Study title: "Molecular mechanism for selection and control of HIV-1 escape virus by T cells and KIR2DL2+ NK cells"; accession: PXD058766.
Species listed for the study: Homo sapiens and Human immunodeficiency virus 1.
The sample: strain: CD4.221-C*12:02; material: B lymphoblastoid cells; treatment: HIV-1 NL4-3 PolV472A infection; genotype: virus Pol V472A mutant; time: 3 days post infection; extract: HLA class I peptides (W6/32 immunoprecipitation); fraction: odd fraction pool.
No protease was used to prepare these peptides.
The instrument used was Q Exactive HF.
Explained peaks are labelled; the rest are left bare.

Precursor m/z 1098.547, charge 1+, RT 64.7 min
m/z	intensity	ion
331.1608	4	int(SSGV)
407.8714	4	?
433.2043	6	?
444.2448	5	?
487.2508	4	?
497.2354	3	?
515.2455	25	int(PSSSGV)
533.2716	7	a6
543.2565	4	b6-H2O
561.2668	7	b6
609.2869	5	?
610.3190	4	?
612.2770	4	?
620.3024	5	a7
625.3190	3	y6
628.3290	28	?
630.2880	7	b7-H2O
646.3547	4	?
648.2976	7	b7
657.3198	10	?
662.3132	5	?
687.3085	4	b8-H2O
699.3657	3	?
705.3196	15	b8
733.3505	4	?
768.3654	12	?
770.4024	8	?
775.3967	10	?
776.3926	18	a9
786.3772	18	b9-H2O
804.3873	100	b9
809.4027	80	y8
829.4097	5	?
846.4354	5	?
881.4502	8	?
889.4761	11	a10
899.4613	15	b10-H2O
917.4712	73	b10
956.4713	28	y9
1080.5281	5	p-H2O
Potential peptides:
#1 AAFPSSSGVIY (confident)
Modified residues: none
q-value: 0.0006
Taxon: Homo sapiens
Precursor neutral mass: 1097.540 Da
Residues the ladder does not order: P4-S5